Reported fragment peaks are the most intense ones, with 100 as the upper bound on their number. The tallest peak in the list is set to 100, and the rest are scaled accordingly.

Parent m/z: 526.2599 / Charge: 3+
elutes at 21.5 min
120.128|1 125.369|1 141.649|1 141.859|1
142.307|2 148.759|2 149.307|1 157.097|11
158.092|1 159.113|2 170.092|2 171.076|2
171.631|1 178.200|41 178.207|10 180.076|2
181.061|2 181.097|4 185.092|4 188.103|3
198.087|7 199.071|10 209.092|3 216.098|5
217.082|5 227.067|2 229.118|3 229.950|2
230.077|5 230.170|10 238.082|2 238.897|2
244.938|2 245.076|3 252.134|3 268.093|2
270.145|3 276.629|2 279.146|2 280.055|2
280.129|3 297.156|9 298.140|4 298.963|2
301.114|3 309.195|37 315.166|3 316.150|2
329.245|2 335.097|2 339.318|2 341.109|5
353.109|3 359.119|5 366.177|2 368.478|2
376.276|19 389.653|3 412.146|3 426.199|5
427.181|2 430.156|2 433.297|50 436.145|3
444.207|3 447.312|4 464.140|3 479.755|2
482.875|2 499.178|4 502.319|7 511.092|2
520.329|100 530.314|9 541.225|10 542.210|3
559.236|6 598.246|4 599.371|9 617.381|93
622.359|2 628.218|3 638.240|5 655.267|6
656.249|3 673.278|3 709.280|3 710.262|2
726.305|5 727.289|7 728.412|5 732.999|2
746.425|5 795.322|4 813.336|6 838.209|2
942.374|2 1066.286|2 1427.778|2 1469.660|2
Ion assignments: 376.276: y1+ +K(tmt); 433.297: y2+ +G; 520.329: y3+ +S; 617.381: y4+ +P; 309.195: y4++; 746.425: y5+ +E; 216.098: b2+ +QS; 315.166: b3+ +V; 444.207: b4+ +E; 559.236: b5+ +D; 673.278: b6+ +N; 502.319: y3-H2O+; 599.371: y4-H2O+; 728.412: y5-H2O+; 198.087: b2-H2O+; 199.071: b2-NH3+; 297.156: b3-H2O+; 298.140: b3-NH3+; 426.199: b4-H2O+; 427.181: b4-NH3+; 541.225: b5-H2O+; 542.210: b5-NH3+; 655.267: b6-H2O+; 656.249: b6-NH3+; 726.305: b7-H2O+; 727.289: b7-NH3+; 813.336: b8-H2O+; 942.374: b9-H2O+; 188.103: a2+; 157.097: int. PS-CO; 185.092: int. PS; 217.082: int. SE; 227.067: int. ED-H2O; 229.118: int. VE; 230.077: int. DN; 245.076: int. ED; 301.114: int. DNA; 316.150: int. SVE; 341.109: int. EDN-H2O; 359.119: int. EDN; 430.156: int. EDNA; 230.170: tag ion
Peptide call: QSVEDNASEPSGK(tmt)
Confidence: near certain
Mods: a TMT 6/10/11-plex tag on K13
Molecular formula: C61[13C]4H106N17[15N]O27
From protein: Molybdopterin synthase catalytic subunit (Mocs2, Q9Z223)
Species: Mus musculus
Observed mass: 1575.758 Da

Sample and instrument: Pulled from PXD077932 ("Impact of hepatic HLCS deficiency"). This sample is of Mus musculus origin. The sample: run type: fraction series; material: liver; genotype: Hlcs floxed; time: 24 h fasted; tmt mix: eGFP-injected control and iCre-injected Hlcs liver knockout; fraction: 12. Protease: trypsin. Fragment spectra were generated by HCD and measured on Orbitrap Fusion Lumos.